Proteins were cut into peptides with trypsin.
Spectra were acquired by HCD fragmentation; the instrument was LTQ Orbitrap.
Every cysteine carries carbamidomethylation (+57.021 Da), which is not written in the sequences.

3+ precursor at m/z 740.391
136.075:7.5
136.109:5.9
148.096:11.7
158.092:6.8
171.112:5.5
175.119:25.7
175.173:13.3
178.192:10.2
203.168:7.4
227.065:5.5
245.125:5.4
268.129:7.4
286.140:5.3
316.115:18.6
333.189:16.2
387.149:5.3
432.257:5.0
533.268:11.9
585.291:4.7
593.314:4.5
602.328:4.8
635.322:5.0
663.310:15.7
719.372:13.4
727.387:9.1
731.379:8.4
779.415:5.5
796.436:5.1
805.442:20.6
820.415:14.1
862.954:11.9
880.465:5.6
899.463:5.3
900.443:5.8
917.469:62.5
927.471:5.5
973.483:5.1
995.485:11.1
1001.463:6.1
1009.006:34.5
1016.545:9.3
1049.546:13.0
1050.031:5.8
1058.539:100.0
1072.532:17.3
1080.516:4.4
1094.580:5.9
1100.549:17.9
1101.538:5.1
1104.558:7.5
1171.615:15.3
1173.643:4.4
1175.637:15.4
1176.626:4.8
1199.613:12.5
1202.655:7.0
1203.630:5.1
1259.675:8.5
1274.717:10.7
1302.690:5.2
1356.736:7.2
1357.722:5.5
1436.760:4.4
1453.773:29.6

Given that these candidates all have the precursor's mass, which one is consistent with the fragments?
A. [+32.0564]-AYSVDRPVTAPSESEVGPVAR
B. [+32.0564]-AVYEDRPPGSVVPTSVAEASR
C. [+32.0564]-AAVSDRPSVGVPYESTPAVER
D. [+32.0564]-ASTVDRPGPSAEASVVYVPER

[+32.0564]-AVYEDRPPGSVVPTSVAEASR, candidate B. How many b and y ions does each candidate match? 2 for A, 22 for B, 3 for C and 2 for D.

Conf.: 0.90
Fragment assignments:
136.075 → imm Y
158.092 → y1-NH3+
171.112 → VA internal
175.119 → y1+
175.173 → a2+
203.168 → b2+
245.125 → y2-NH3+
268.129 → PTS-H2O internal
286.140 → PTS internal
333.189 → y3+
533.268 → y5+
585.291 → PTSVAE internal
593.314 → b11-H2O++
602.328 → b11++
719.372 → y7+
727.387 → y15++
796.436 → y16-H2O++
805.442 → y16++
820.415 → y8+
862.954 → y17++
899.463 → y9-H2O+
900.443 → y9-NH3+
917.469 → y9+
927.471 → y18++
1009.006 → y19++
1016.545 → y10+
1049.546 → y20-H2O++
1050.031 → y20-NH3++
1058.539 → y20++
1104.558 → b10+
1175.637 → a11+
1202.655 → y12+
1203.630 → b11+
1259.675 → y13+
1302.690 → b12+
1356.736 → y14+
1436.760 → y15-NH3+
1453.773 → y15+